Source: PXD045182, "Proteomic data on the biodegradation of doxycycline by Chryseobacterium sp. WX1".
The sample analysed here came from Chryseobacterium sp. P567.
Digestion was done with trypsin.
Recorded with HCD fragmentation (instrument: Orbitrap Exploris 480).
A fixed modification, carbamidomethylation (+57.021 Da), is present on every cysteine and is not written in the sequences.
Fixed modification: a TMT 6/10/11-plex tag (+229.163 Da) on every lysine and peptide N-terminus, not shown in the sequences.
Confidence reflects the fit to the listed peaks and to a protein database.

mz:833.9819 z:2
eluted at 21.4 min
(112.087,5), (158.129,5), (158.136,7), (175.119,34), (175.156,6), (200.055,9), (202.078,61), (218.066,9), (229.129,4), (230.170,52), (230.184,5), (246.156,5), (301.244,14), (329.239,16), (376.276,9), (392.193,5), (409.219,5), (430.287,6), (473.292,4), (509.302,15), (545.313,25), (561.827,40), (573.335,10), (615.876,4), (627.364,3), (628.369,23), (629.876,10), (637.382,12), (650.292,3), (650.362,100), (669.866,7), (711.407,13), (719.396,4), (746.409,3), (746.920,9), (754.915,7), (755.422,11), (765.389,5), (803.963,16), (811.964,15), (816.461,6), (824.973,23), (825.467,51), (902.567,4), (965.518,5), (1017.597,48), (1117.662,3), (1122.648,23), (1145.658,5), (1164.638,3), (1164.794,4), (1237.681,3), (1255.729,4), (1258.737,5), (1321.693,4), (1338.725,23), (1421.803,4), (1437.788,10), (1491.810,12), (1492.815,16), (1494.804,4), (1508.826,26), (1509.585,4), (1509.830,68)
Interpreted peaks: 175.119 is y1, 246.156 is y2, 409.219 is y3, 650.362 is y6, 765.389 is y7, 1122.648 is y8, 561.827 is y8(2+), 1237.681 is y9, 1338.725 is y10, 669.866 is y10(2+), 329.239 is b1, 430.287 is b2, 545.313 is b3, 902.567 is b4, 1017.597 is b5, 509.302 is b5(2+), 1145.658 is b7, 573.335 is b7(2+), 1258.737 is b8, 629.876 is b8(2+), 1421.803 is b9, 711.407 is b9(2+), 746.920 is b10(2+), 229.129 is y2-NH3, 392.193 is y3-NH3, 1321.693 is y10-NH3, 301.244 is a1, 1117.662 is a7, 824.973 is p-H2O(2+), 825.467 is p-NH3(2+), 473.292 is internal DK, 112.087 is immonium R-NH3, 230.170 is tag ion
Candidate sequences: {"VTDKDGAIYAR": "almost certain, 99%"}
Chemical formula: C68[13C]8H125N17[15N]2O22
Theoretical neutral mass: 1665.9456 Da
Precursor error: +2.2 ppm
Bonds covered: 9 of 10
Measured neutral mass: 1665.949 Da
Residues the ladder does not order: G6-A7